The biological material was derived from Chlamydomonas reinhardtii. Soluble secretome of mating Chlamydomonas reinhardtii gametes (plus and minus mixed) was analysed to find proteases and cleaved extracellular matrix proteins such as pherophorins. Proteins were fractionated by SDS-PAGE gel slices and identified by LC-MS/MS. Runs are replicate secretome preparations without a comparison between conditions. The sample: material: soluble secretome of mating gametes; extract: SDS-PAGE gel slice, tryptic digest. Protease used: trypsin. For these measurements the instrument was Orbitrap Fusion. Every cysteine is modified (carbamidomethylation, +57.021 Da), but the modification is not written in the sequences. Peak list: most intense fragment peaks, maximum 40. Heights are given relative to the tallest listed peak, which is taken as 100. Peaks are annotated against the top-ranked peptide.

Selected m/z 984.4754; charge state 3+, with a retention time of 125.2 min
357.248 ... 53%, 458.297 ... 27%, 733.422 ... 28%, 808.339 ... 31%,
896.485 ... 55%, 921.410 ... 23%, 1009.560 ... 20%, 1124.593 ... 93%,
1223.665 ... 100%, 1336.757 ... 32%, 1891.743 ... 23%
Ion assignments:
y3: 357.248
y4: 458.297
y6: 733.422
y7: 896.485
y8: 1009.560
y9: 1124.593
y10: 1223.665
y11: 1336.757
b8: 921.410
b14++: 808.339
Proposed sequence: M(+15.99)NGDKPYVTDNSNYIVDLYFQTPIK 0.90
Modified residues: oxidation on M1
Calculated mass: 2950.4059 Da
Precursor mass error: -0.5 ppm
Explained intensity: 95%
Measured neutral mass: 2950.404 Da
Order taken from the database: M1-V8, T9-Y14, F20-Q21, P23-K25